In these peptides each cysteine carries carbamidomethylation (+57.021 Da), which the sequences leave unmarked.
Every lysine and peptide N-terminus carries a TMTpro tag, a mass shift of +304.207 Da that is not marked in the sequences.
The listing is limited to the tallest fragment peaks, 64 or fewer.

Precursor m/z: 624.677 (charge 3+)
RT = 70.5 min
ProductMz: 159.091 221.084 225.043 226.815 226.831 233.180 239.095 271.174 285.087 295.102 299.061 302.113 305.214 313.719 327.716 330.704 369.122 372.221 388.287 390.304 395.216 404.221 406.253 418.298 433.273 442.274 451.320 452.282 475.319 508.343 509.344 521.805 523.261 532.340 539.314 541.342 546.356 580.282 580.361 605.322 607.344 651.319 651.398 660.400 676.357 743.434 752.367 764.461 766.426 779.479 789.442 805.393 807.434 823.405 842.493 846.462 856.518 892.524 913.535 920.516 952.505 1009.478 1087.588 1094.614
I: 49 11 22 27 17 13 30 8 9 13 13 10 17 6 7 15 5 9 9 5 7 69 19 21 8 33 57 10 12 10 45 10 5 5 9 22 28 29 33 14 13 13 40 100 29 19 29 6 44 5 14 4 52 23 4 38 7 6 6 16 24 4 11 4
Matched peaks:
  451.32 y(1)
  580.36 y(2)
  651.40 y(3)
  766.43 y(4)
  952.51 y(5)
  418.30 b(1)
  475.32 b(2)
  546.36 b(3)
  660.40 b(4)
  807.43 b(5)
  920.52 b(6)
  743.43 b(5)-CH4SO
  856.52 b(6)-CH4SO
  390.30 a(1)
  892.52 a(6)
  159.09 immonium W
  305.21 tag ion
Suggested sequence: IGANM[Oxidation]IWDAEK
Estimated confidence: 99%
Monoisotopic mass: 1871.0108 Da | Bond coverage: 10 of 10 | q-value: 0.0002 | Neutral mass: 1871.009 Da

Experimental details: The peptides come from proteins digested with trypsin. MS used: Orbitrap Fusion Lumos.